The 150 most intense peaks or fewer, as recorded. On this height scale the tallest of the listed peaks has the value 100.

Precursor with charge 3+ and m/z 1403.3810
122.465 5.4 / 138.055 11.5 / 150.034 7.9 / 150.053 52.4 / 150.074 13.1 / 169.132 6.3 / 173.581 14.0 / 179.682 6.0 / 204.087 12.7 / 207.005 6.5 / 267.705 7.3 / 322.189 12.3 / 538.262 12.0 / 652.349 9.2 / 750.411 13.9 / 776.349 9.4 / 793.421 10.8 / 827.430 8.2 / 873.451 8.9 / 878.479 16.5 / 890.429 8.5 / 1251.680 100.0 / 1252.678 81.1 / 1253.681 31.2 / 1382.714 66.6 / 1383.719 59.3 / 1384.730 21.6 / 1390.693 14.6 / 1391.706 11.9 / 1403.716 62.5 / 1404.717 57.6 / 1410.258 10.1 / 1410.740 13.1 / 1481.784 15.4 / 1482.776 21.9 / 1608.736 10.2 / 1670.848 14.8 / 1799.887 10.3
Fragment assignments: y2 = 322.189, y4 = 538.262, y6 = 750.411, y7 = 878.479, y10 = 1251.680, y10 13C = 1252.678, y10 13C2 = 1253.681, y11 = 1382.714, y11 13C = 1383.719, y11 13C2 = 1384.730, b13 = 1390.693, b13 13C = 1391.706, y12 = 1481.784, y12 13C = 1482.776
Candidate peptides: {"IFGAIEEESPLGFPVGGPGTNLNLESTVMPYLQVLSEFR": "weak, 60%"}
Precursor neutral mass: 4207.121 Da

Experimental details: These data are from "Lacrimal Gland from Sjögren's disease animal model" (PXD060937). The sample was prepared from Mus musculus. Digestion protease: trypsin. The spectra come from Orbitrap Fusion ETD, and fragmentation was by HCD.